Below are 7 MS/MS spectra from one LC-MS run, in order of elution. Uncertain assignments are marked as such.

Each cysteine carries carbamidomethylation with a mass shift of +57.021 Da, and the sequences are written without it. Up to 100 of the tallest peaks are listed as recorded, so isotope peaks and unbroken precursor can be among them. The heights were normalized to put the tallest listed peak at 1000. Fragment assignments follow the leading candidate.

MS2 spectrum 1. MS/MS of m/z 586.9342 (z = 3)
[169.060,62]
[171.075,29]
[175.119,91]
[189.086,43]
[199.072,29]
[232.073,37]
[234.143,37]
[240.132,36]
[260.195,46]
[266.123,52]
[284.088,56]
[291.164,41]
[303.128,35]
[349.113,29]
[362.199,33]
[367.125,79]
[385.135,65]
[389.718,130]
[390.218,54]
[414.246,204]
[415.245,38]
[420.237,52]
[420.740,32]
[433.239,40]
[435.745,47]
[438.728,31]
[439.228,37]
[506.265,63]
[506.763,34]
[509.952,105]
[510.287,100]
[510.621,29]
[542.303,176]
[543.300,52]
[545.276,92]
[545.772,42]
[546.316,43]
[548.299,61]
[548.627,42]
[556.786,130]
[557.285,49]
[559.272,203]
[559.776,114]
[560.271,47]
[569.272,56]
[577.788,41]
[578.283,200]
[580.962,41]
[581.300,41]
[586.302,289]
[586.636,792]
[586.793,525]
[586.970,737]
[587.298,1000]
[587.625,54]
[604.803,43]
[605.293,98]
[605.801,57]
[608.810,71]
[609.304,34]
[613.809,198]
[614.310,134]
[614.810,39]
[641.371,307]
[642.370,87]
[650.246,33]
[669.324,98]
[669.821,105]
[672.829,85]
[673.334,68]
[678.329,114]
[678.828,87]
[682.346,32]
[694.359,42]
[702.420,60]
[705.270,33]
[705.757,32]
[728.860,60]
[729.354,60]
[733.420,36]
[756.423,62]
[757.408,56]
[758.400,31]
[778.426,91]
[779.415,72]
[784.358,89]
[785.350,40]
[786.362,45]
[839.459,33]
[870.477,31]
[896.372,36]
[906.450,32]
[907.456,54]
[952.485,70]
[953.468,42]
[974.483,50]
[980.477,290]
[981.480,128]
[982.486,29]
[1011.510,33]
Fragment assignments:
- y2 +SK, 234.143
- y3 +G, 291.164
- y4 +A, 362.199
- y5 +A, 433.239
- y6 +L, 546.316
- y8 +GV, 702.420
- y9 +H, 839.459
- y9++, 420.237
- y11 +GD, 1011.510
- y11++, 506.265
- y12++ +T, 556.786
- y13++ +N, 613.809
- y14++ +E, 678.329
- y15++ +T, 728.860
- y16++ +D, 786.362
- y13-H2O++, 604.803
- y13-NH3++, 605.293
- y14-H2O++, 669.324
- y14-NH3++, 669.821
- b2-H2O, 169.060
- b3-H2O, 284.088
- b4-H2O, 385.135
- y9++ 13C, 420.740
- y11++ 13C, 506.763
- y12++ 13C, 557.285
- y13++ 13C, 614.310
- y13++ 13C2, 614.810
- y14++ 13C, 678.828
Rank 1: EGDTENTGDHGVLAAGSK selected as M+1
Posterior probability: 0.99
PTMs: none
Chemical formula: C70H112N22O31
Calculated mass: 1756.7864 Da

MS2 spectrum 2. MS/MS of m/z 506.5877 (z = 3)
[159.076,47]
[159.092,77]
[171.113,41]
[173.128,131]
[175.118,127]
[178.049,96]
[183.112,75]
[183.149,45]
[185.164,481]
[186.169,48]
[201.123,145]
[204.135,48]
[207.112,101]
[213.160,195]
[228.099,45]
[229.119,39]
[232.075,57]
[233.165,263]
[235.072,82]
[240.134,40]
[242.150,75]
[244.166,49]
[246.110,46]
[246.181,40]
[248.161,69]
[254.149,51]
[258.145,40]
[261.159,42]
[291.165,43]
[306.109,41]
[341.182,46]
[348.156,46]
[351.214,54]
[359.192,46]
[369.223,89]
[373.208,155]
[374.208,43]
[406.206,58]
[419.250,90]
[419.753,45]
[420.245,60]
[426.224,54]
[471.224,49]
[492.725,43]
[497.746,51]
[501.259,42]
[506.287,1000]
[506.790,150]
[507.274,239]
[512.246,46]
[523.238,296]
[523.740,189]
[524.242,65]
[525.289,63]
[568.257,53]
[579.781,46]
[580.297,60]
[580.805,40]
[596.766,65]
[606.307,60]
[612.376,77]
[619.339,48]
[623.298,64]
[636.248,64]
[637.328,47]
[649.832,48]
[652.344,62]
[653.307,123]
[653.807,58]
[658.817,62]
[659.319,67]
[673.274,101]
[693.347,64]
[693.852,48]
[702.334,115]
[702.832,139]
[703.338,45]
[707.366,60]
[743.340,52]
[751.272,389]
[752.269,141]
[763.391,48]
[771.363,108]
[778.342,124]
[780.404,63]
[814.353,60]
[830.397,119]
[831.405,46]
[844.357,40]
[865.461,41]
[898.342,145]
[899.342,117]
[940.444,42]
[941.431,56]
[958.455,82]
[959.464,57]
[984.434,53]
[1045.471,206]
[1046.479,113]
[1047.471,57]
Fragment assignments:
- y3 +PEK, 373.208
- y9, 1045.471
- y9++, 523.238
- y10++ +L, 579.781
- y11++ +S, 623.298
- y12++ +A, 658.817
- y13++ +S, 702.334
- b2 +LS, 201.123
- b4 +AS, 359.192
- y2-H2O, 258.145
- b2-H2O, 183.112
- b3-H2O, 254.149
- b4-H2O, 341.182
- a2, 173.128
- a3, 244.166
- int SAS-H2O, 228.099
- int SAS, 246.110
- int PGSCRD, 673.274
- y3 13C, 374.208
- y9++ 13C, 523.740
- y9++ 13C2, 524.242
- y12++ 13C, 659.319
- y13++ 13C, 702.832
- y13++ 13C2, 703.338
- y9 13C, 1046.479
Rank 1: LSASLPGSCRDPEK selected as M+1
Posterior probability: 0.99
PTMs: only the fixed ones
Chemical formula: C62H105N19O23S
Calculated mass: 1515.7351 Da
Species: Cricetulus griseus

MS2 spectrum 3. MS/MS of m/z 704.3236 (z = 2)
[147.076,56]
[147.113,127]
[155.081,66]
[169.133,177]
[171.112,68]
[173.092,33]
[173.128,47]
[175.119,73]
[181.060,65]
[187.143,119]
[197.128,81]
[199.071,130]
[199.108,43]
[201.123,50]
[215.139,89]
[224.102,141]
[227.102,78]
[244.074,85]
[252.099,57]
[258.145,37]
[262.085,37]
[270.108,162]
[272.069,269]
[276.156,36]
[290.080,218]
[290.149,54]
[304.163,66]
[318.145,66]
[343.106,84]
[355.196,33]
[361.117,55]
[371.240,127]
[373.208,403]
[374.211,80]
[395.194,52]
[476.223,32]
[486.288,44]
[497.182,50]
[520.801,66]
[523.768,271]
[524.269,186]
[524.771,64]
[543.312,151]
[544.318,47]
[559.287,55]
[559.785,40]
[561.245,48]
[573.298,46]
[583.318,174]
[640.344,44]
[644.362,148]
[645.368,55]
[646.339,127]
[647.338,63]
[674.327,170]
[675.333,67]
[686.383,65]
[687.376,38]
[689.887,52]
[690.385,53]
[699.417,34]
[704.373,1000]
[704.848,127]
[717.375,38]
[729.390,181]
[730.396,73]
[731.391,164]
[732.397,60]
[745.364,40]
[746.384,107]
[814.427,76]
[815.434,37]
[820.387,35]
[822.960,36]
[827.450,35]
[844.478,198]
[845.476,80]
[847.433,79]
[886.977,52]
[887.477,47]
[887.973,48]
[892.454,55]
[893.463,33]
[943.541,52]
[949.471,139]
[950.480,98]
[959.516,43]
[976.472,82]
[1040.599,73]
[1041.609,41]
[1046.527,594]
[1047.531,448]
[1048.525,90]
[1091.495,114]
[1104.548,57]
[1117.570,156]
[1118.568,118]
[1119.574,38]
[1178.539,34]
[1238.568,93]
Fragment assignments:
- y1 +K, 147.113
- y2 +E, 276.156
- y3 +P, 373.208
- y4 +L, 486.288
- y5 +G, 543.312
- y6 +W, 729.390
- y7 +Y, 892.454
- y8 +G, 949.471
- y9 +P, 1046.527
- y9++, 523.768
- y10 +A, 1117.570
- y10++, 559.287
- b2 +EC, 290.080
- b3 +A, 361.117
- y2-H2O, 258.145
- y3-H2O, 355.196
- b2-H2O, 272.069
- b3-H2O, 343.106
- b5-H2O, 497.182
- a2, 262.085
- int PGY, 318.145
- int PGYWG, 561.245
- int PGYWGL, 674.327
- y3 13C, 374.211
- y9++ 13C, 524.269
- y9++ 13C2, 524.771
- y5 13C, 544.318
- y10++ 13C, 559.785
- int PGYWGL 13C, 675.333
- y6 13C, 730.396
- y7 13C, 893.463
- y8 13C, 950.480
- y9 13C, 1047.531
- y9 13C2, 1048.525
- y10 13C, 1118.568
- y10 13C2, 1119.574
Rank 1: ECAPGYWGLPEK selected as M+1
Posterior probability: 0.99
PTMs: only the fixed ones
Chemical formula: C64H91N15O19S
Calculated mass: 1405.6336 Da

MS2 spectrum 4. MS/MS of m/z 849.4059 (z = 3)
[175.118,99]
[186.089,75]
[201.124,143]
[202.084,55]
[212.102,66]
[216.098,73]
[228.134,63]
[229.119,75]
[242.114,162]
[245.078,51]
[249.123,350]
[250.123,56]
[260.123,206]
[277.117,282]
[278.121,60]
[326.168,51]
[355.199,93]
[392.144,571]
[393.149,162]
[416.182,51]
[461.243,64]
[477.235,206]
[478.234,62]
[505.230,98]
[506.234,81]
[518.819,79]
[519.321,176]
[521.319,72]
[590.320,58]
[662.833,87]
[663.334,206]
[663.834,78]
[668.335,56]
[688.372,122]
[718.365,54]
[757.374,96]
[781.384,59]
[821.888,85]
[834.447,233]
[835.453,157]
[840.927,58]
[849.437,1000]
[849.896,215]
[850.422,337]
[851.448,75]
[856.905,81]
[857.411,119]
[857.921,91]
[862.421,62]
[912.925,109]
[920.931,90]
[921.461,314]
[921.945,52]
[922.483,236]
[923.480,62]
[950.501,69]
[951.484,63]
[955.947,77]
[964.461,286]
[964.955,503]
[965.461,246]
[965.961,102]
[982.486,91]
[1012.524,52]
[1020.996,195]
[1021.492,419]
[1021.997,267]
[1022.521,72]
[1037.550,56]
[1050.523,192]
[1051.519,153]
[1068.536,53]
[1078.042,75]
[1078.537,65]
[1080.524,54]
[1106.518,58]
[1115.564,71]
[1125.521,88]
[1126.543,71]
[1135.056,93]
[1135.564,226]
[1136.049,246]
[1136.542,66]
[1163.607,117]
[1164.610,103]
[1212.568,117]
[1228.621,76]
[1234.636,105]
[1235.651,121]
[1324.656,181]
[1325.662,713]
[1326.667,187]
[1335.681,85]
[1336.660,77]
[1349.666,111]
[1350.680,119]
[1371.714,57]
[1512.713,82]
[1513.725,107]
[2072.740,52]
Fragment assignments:
- y4, 521.319
- y7 +PSE, 834.447
- y8 +S, 921.461
- y8++, 461.243
- y9 +E, 1050.523
- y10 +L, 1163.607
- y11 +A, 1234.636
- y12 +D, 1349.666
- y13 +Y, 1512.713
- y15++ +AE, 856.905
- y16++ +Q, 920.931
- y17++ +S, 964.461
- y18++ +L, 1020.996
- y20++ +DI, 1135.056
- b2 +FE, 277.117
- b3 +D, 392.144
- b4 +I, 505.230
- y17-NH3++, 955.947
- y19-H2O++, 1068.536
- y20-NH3++, 1126.543
- a2, 249.123
- a4, 477.235
- b2 13C, 278.121
- b3 13C, 393.149
- a4 13C, 478.234
- b4 13C, 506.234
- y7 13C, 835.453
- y15++ 13C, 857.411
- y15++ 13C2, 857.921
- y17++ 13C, 964.955
- y17++ 13C2, 965.461
- y17++ 13C3, 965.961
- y18++ 13C, 1021.492
- y18++ 13C2, 1021.997
- y9 13C, 1051.519
- y20++ 13C, 1135.564
- y10 13C, 1164.610
- y12 13C, 1350.680
- y13 13C, 1513.725
Rank 1: FEDILSQAEYDALESPSEAFRK selected as M+1
Posterior probability: 0.99
PTMs: none
Chemical formula: C113H169N27O40
Calculated mass: 2544.2020 Da

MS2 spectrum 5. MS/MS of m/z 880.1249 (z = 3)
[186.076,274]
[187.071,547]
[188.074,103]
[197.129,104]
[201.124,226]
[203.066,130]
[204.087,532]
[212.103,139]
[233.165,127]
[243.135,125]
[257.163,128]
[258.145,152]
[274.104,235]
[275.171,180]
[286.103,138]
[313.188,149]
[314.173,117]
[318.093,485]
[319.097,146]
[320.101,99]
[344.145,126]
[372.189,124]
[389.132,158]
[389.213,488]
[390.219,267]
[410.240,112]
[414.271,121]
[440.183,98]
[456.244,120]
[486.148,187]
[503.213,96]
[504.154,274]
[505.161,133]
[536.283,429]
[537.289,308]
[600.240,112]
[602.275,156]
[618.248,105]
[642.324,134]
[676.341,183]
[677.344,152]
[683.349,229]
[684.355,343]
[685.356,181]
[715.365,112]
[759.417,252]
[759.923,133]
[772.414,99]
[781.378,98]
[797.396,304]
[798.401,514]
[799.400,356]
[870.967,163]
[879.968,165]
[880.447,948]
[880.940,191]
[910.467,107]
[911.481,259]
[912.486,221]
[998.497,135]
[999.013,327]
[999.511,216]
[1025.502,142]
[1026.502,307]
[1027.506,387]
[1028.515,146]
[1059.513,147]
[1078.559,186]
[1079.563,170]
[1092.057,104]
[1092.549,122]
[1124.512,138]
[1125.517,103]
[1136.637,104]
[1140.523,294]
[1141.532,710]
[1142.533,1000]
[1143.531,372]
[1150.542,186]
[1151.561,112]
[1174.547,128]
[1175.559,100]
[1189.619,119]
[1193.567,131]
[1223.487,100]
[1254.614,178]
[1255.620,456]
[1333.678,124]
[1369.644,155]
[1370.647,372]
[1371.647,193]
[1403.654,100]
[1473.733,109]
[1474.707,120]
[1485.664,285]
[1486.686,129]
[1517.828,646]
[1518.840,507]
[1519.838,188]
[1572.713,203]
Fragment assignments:
- y6, 781.378
- y9 +PVT, 1078.559
- y10 +D, 1193.567
- b11, 1136.637
- b22++, 1189.619
- y4-H2O++, 243.135
- a2, 233.165
- y9 13C, 1079.563
Rank 1: IFGPTIVAHTVPNPDPVTMFQDIK selected as M+1
Posterior probability: 0.30
Alternatives: IFGPTIVAHTVPN[Deamidated]PDPVTMFQDIK - 0.15; something else - 0.55
The extra dalton could be deamidation or an isotope peak.

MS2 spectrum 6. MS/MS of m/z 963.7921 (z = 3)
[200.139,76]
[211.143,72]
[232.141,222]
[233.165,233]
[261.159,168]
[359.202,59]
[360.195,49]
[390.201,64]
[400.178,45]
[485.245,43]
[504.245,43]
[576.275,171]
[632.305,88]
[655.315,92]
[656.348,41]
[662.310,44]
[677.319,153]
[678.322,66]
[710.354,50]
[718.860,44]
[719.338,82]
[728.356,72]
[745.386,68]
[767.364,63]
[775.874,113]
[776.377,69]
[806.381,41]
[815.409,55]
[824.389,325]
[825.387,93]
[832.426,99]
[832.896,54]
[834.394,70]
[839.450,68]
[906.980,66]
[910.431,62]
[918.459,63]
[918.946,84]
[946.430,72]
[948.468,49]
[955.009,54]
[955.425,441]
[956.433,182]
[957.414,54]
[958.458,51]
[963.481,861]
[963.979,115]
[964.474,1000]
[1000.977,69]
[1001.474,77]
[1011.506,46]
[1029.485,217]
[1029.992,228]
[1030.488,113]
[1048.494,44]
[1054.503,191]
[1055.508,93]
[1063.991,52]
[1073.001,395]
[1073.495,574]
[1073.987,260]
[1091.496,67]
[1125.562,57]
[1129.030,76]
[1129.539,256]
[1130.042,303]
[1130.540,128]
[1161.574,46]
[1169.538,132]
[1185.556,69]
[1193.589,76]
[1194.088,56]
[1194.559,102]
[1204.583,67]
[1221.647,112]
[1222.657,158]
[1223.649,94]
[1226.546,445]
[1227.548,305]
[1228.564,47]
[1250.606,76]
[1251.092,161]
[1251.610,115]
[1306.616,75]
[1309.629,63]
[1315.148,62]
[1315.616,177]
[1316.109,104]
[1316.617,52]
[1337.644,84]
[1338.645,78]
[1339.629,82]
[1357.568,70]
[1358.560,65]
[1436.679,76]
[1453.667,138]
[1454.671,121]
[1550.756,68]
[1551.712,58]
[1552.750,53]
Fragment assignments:
- y2 +GR, 232.141
- y6, 576.275
- y7 +T, 677.319
- y8 +F, 824.389
- y9 +M, 955.425
- y10 +V, 1054.503
- y11 +D, 1169.538
- y12 +G, 1226.546
- y13 +I, 1339.629
- y14 +N, 1453.667
- y15 +V, 1552.750
- y19++, 1000.977
- y20++ +G, 1029.485
- y21++ +S, 1073.001
- y22++ +L, 1129.539
- y23++ +Q, 1193.589
- y24++ +N, 1250.606
- b2 +LF, 261.159
- b3 +E, 390.201
- b4 +N, 504.245
- b5 +Q, 632.305
- b6 +L, 745.386
- b7 +S, 832.426
- b12, 1337.644
- b13 +V, 1436.679
- b14 +N, 1550.756
- y8-H2O, 806.381
- y21-H2O++, 1063.991
- y25-NH3++, 1306.616
- b6-NH3, 728.356
- b7-NH3, 815.409
- a2, 233.165
- int PE[Cation:Na]SLVN, 662.310
- y7 13C, 678.322
- y8 13C, 825.387
- y9 13C, 956.433
- y19++ 13C, 1001.474
- y20++ 13C, 1029.992
- y20++ 13C2, 1030.488
- y10 13C, 1055.508
- y21++ 13C, 1073.495
- y21++ 13C2, 1073.987
- y22++ 13C, 1130.042
- y22++ 13C2, 1130.540
- y23++ 13C, 1194.088
- y12 13C, 1227.548
- b12 13C, 1338.645
- y14 13C, 1454.671
Rank 1: LFENQLSGPESLVNIGDVMFTGTADGR plus a sodium ion in place of a proton (+21.982 Da), site not determined
Posterior probability: 0.90
Species: Cricetulus griseus

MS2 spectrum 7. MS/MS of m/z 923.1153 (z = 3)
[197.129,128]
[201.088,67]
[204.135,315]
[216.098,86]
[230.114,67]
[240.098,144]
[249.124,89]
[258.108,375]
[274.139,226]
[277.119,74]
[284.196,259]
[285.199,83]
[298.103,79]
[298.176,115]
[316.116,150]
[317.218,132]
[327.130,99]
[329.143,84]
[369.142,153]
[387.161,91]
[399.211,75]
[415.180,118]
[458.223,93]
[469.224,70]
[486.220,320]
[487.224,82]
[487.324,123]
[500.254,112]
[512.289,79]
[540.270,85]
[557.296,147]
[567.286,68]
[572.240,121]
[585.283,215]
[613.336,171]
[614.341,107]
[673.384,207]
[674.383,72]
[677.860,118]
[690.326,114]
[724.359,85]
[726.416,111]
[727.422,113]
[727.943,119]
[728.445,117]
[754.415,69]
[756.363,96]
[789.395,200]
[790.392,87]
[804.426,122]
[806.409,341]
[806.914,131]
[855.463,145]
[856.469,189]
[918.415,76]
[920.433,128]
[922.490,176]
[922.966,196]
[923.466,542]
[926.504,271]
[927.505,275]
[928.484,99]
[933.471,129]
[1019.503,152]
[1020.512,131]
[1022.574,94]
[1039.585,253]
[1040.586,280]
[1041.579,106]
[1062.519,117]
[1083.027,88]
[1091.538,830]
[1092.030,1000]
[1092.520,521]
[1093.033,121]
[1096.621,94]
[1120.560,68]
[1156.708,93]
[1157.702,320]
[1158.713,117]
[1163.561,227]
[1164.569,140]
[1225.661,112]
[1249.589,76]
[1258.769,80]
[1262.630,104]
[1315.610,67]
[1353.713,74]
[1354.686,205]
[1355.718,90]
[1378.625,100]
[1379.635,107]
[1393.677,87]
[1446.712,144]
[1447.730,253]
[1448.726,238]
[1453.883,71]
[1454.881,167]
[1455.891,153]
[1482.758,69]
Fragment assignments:
- y2 +GK, 204.135
- y3 +I, 317.218
- y5 +GL, 487.324
- y7 +GE, 673.384
- y8 +M, 804.426
- y9 +E, 933.471
- y10 +E, 1062.519
- y11 +T, 1163.561
- y12 +V, 1262.630
- y13 +M, 1393.677
- y21++, 1091.538
- b3 +GEE, 316.116
- b4 +V, 415.180
- b5 +A, 486.220
- b6 +V, 585.283
- y21-NH3++, 1083.027
- b3-H2O, 298.103
- b6-H2O, 567.286
- a5, 458.223
- a6, 557.296
- int GLI, 284.196
- int GLI 13C, 285.199
- b5 13C, 487.224
- y7 13C, 674.383
- y21++ 13C, 1092.030
- y11 13C, 1164.569
Rank 1: GEEVAVPPGFSGFVMVTEEMGEGLIGK selected as M+1
Posterior probability: 0.99
PTMs: none
Chemical formula: C123H192N28O40S2
Calculated mass: 2765.3292 Da
Species: Cricetulus griseus

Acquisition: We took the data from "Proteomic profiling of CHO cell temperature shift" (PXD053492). Material from Cricetulus griseus was analysed. Cells were lysed in RIPA buffer with sonication, then digested with trypsin by semi-automated SP3. Peptides were separated by nano C18 reversed-phase LC with a 150 min gradient and analysed by Orbitrap DDA (top 20 HCD) in positive mode. Sample details: strain: CHO-K1 (monoclonal antibody producing); material: cells; medium: SFM-II; treatment: 37 °C (no shift). Proteolysis: trypsin. Which instrument and fragmentation? Orbitrap Eclipse and HCD.